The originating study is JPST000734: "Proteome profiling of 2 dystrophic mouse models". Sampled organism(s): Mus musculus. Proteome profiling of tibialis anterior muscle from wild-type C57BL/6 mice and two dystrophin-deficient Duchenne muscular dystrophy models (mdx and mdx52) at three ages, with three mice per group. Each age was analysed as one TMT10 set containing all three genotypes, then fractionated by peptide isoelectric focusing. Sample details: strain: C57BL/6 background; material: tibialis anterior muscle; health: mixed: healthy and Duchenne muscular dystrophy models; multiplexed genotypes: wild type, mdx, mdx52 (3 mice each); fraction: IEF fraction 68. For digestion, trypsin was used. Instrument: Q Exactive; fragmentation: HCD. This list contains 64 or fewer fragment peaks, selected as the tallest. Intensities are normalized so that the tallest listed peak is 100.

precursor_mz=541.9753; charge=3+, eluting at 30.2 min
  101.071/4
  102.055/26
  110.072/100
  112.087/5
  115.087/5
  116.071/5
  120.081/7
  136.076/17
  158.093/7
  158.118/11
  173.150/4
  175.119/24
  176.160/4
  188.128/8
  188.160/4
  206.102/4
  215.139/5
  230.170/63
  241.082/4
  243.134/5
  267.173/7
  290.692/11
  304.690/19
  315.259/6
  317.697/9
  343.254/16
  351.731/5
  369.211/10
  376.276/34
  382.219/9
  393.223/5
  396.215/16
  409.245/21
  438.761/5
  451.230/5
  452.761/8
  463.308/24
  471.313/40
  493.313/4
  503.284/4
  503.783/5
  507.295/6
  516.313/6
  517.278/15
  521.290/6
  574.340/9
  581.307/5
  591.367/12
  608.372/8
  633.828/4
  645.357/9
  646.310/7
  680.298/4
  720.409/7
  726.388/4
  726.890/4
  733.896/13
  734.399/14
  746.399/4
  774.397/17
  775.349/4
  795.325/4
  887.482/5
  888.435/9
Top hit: (tmt)-FREELEQSK(tmt) (secure)
Modified residues: a TMT 6/10/11-plex tag on the N-terminus and a TMT 6/10/11-plex tag on K9
Formula: C66[13C]8H120N16[15N]2O22
Calculated monoisotopic mass: 1622.9034 Da
Source protein: Nuclear mitotic apparatus protein 1 (Numa1, E9Q7G0)
Taxon: Mus musculus
Order not fixed by the main ion series: F1-R2
Peaks accounted for: immonium Q = 101.071, immonium E = 102.055, immonium R-17 = 112.087, immonium F = 120.081, tag ion = 230.170, b2^2 = 267.173, y1 = 376.276, b4^2 = 396.215, b5^2 = 452.761, y2 = 463.308, b2-17 = 516.313, b6^2 = 517.278, y3-17 = 574.340, b7^2 = 581.307, y3 = 591.367, b3-17 = 645.357, y4 = 720.409, b4-17 = 774.397, b5-17 = 887.482